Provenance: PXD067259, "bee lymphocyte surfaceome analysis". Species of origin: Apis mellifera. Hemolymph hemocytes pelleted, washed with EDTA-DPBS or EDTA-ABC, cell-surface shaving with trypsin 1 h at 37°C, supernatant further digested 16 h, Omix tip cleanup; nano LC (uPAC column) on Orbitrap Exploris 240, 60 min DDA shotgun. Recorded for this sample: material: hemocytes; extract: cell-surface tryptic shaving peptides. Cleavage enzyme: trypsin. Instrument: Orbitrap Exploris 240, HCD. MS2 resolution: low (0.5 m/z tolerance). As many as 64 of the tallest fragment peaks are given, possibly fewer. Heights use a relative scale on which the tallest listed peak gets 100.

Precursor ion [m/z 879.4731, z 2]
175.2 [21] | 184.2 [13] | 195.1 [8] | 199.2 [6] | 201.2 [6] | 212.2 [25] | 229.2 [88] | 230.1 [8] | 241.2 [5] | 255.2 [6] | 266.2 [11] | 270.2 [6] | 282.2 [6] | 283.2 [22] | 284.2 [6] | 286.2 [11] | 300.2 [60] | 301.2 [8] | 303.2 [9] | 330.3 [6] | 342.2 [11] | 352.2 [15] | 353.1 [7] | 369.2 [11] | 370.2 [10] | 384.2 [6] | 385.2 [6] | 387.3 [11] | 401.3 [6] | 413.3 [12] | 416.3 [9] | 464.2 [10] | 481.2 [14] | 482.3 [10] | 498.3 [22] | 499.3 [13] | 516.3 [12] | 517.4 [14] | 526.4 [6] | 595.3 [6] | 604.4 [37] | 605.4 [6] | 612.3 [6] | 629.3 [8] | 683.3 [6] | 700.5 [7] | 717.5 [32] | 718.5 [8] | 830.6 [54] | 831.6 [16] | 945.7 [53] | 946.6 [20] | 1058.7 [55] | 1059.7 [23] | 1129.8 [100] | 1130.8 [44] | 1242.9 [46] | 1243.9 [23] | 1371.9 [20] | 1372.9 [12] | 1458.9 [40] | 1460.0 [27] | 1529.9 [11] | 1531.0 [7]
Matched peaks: 175.2 = y1 +R; 303.2 = y2 +Q; 416.3 = y3 +I; 517.4 = y4 +T; 604.4 = y5 +S; 717.5 = y6 +L; 830.6 = y7 +I; 945.7 = y8 +D; 1058.7 = y9 +L; 1129.8 = y10 +A; 1242.9 = y11 +I; 1371.9 = y12 +E; 1458.9 = y13 +S; 1529.9 = y14 +A; 229.2 = b2 +NN; 300.2 = b3 +A; 387.3 = b4 +S; 516.3 = b5 +E; 629.3 = b6 +I; 286.2 = y2-17; 212.2 = b2-17; 282.2 = b3-18; 283.2 = b3-17; 369.2 = b4-18; 498.3 = b5-18; 612.3 = b6-17; 683.3 = b7-17; 201.2 = a2; 605.4 = y5 isotope; 718.5 = y6 isotope; 831.6 = y7 isotope; 946.6 = y8 isotope; 1059.7 = y9 isotope; 1130.8 = y10 isotope; 1243.9 = y11 isotope; 1372.9 = y12 isotope; 1460.0 = y13 isotope; 1531.0 = y14 isotope
Putative peptide: NNASEIALDILSTIQR, probability 0.99
PTMs: none | Formula: C74H128N22O27 | Monoisotopic mass: 1756.9319 Da | Share of listed intensity explained: 82% | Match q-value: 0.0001 | Protein's organism: Apis mellifera | Order not shown by the fragments: none